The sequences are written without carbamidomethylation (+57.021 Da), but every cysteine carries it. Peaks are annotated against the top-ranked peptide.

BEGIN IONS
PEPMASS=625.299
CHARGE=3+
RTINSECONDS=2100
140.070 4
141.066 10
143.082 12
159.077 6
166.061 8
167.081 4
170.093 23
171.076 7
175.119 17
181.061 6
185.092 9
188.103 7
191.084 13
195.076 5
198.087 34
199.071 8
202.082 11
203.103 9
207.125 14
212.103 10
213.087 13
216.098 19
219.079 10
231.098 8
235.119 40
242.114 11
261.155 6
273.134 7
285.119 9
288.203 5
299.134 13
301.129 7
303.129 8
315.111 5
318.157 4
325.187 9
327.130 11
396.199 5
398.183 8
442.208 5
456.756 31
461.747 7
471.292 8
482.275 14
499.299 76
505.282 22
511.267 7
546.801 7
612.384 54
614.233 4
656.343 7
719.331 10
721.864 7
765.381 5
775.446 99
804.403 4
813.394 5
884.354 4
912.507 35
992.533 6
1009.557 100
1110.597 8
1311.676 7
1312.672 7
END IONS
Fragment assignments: 141.066 internal-GT-H2O; 159.077 internal-GT; 175.119 y1; 188.103 a3; 191.084 internal-SM-CO; 198.087 b3-H2O; 202.082 internal-SN; 203.103 internal-TE-CO; 207.125 internal-PH-CO; 212.103 internal-PN; 213.087 internal-TE-H2O; 216.098 b3; 219.079 internal-SM; 231.098 internal-TE; 235.119 internal-PH; 273.134 internal-HY-CO; 285.119 internal-SNT-H2O; 288.203 y2; 301.129 internal-HY; 303.129 internal-SNT; 325.187 internal-LPN; 327.130 b4-H2O; 398.183 internal-PHY; 456.756 y7++; 482.275 y4-NH3; 499.299 y4; 505.282 y8++; 511.267 internal-PHYL; 546.801 y9-H2O++; 612.384 y5; 656.343 y11++; 721.864 y12++; 765.381 y13++; 775.446 y6; 912.507 y7; 992.533 y8-NH3; 1009.557 y8; 1110.597 y9; 1311.676 y11; 1312.672 y11 isotope
Call: GGTESMSNTPHYLPNLR (high)
Molecular formula: C79H124N24O27S; Bond coverage: 12 of 16; Organism: Madurella mycetomatis; Observed mass: 1872.875 Da; Termini: one end was not made by the enzyme; Residues whose order the peaks leave open: G1-T3, S7-N8, P14-N15

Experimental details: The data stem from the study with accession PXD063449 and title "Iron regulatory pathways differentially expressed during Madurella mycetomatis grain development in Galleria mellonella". Derived from Madurella mycetomatis. Experimental condition: strain: MM55; material: mycelia; treatment: iron limitation; time: 7 days; medium: iron-deplete yeast nitrogen base with glucose and glutamine, pH 6.5; extract: SDS lysate, FASP tryptic digest. Proteins were digested with trypsin. Instrument = Q Exactive; fragmentation = HCD.